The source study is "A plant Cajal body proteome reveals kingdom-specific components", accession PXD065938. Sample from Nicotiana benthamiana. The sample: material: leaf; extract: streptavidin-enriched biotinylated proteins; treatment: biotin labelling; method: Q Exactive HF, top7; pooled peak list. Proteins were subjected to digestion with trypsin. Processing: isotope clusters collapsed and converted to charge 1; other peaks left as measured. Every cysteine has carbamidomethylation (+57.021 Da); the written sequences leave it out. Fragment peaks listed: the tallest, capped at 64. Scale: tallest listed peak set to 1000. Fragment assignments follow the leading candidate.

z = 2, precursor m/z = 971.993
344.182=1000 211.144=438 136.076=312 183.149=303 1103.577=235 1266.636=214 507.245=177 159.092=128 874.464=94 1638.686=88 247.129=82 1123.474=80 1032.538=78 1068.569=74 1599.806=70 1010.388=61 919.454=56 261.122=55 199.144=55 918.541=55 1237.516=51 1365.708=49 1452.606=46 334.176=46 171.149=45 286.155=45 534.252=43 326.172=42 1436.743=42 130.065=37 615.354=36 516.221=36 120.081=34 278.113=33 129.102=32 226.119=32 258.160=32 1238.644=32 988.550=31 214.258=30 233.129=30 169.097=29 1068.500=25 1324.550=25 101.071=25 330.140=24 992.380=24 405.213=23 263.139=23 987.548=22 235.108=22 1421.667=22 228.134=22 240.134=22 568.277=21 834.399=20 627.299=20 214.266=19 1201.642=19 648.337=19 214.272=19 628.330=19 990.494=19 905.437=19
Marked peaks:
101.071: Imm-Q
136.076: Imm-Y
171.149: a2
183.149: internal PL-CO
199.144: b2
211.144: internal PL
233.129: internal YP-CO
235.108: internal AY
247.129: y2
261.122: internal YP
263.139: internal YV
326.172: y3-H2O
334.176: internal AYV
344.182: y3
405.213: internal QYI
507.245: y4
628.330: b6
919.454: b8
1032.538: b9
1103.577: b10
1238.644: a11
1266.636: b11
1365.708: b12
1436.743: b13
1599.806: b14
Sequence: VVGEKDQYIAYVAYPLD
Estimated probability: 99%
Modified residues: none; Monoisotopic mass: 1941.9724 Da; Precursor neutral mass: 1941.971 Da; Cleavage: one end was not made by the enzyme